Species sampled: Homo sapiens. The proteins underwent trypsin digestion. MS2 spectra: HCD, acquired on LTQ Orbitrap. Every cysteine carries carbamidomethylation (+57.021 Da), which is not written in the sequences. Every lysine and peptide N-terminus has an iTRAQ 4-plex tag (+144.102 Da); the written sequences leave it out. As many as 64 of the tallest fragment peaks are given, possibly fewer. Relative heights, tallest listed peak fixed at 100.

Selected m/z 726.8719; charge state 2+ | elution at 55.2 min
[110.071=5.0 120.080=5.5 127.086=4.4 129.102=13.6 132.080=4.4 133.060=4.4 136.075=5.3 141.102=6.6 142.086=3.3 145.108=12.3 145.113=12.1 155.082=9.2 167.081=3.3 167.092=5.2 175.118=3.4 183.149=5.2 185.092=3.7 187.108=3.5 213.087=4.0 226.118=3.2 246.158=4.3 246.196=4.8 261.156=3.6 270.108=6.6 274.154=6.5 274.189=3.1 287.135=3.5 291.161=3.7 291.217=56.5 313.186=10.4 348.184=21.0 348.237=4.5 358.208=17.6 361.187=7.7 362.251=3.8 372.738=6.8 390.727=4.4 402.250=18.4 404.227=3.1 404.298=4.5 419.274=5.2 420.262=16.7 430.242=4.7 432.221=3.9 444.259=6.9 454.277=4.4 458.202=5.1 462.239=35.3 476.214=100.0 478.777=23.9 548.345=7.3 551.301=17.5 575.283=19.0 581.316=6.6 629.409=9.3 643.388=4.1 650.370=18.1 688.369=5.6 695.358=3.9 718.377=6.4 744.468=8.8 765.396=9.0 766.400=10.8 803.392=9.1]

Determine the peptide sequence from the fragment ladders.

Precursor m/z 726.8719, charge 2+, neutral mass 1451.729 Da.

y series | from C-terminus | start H2O + H+ (19.018):
y1 291.217: +272.199 = K(+144.10)
y2 420.262: +129.045 = E
y3 551.301: +131.039 = M
y4 650.370: +99.069 = V
y5 765.396: +115.026 = D
Subtracting the last y ion from MH+: 687.34 = a stretch that the mass alone does not identify

b series | from N-terminus | start H+ (1.007):
b1 274.154: +273.147 = E with the terminal +144.10
b2 361.187: +87.033 = S
b3 476.214: +115.027 = D
b4 575.283: +99.069 = V
b5 688.369: +113.086 = L/I
b6 803.392: +115.023 = D

ESDVIDVMEK matches; calculated mass 1451.742 Da. Caveat: nothing in these steps tells L from I.

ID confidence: firm
Peak labels:
a1 246.158
b1 274.154
y1-NH3 274.189
y1 291.217
b2 361.187
y2-H2O 402.250
y2 420.262
b3-H2O 458.202
b3 476.214
y3 551.301
b4 575.283
y4 650.370
b5 688.369
precursor-NH3^2 718.377
y5 765.396
b6 803.392